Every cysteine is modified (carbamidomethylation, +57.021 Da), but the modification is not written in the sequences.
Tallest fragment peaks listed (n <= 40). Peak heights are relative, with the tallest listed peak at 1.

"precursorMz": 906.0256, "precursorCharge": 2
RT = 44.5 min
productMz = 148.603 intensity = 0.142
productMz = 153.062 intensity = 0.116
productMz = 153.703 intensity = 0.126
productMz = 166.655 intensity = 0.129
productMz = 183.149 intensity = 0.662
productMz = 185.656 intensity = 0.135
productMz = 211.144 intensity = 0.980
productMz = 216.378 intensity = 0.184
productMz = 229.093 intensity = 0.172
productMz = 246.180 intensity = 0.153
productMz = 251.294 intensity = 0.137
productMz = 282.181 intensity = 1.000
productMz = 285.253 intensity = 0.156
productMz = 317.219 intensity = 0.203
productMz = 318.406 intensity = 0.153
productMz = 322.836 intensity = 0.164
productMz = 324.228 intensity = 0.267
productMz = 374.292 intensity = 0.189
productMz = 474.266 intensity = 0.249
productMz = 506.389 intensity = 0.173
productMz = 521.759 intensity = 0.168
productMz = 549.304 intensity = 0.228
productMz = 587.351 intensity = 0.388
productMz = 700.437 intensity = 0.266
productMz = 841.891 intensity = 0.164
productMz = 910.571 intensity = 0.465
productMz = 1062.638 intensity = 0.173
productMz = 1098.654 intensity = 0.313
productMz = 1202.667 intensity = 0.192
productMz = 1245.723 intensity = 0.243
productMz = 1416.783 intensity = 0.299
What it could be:
1. PLALGNFSTPIILNNVK (confidence 0.99)
Modifications: none
Formula: C84H139N21O23
Precursor error: +0.8 ppm
Share of listed intensity explained: 68%
Cleavages seen: 10 of 16
Species: Flavobacterium johnsoniae
Neutral mass: 1810.037 Da
Peak identities:
productMz = 148.603 intensity = 0.142 ion = ?
productMz = 153.062 intensity = 0.116 ion = ?
productMz = 153.703 intensity = 0.126 ion = ?
productMz = 166.655 intensity = 0.129 ion = ?
productMz = 183.149 intensity = 0.662 ion = a2
productMz = 185.656 intensity = 0.135 ion = ?
productMz = 211.144 intensity = 0.980 ion = b2
productMz = 216.378 intensity = 0.184 ion = ?
productMz = 229.093 intensity = 0.172 ion = internal NN
productMz = 246.180 intensity = 0.153 ion = y2
productMz = 251.294 intensity = 0.137 ion = ?
productMz = 282.181 intensity = 1.000 ion = b3
productMz = 285.253 intensity = 0.156 ion = ?
productMz = 317.219 intensity = 0.203 ion = ?
productMz = 318.406 intensity = 0.153 ion = ?
productMz = 322.836 intensity = 0.164 ion = ?
productMz = 324.228 intensity = 0.267 ion = internal PII
productMz = 374.292 intensity = 0.189 ion = ?
productMz = 474.266 intensity = 0.249 ion = y4
productMz = 506.389 intensity = 0.173 ion = ?
productMz = 521.759 intensity = 0.168 ion = ?
productMz = 549.304 intensity = 0.228 ion = b6-NH3
productMz = 587.351 intensity = 0.388 ion = y5
productMz = 700.437 intensity = 0.266 ion = y6
productMz = 841.891 intensity = 0.164 ion = ?
productMz = 910.571 intensity = 0.465 ion = y8
productMz = 1062.638 intensity = 0.173 ion = ?
productMz = 1098.654 intensity = 0.313 ion = y10
productMz = 1202.667 intensity = 0.192 ion = ?
productMz = 1245.723 intensity = 0.243 ion = y11
productMz = 1416.783 intensity = 0.299 ion = y13

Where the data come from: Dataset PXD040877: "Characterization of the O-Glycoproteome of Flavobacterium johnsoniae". The sample material stems from Flavobacterium johnsoniae UW101. Conditions of this sample: strain: UW101; extract: SDS-PAGE gel bands, trypsin digest. Protease used: trypsin. Instrument used: Orbitrap Fusion Lumos.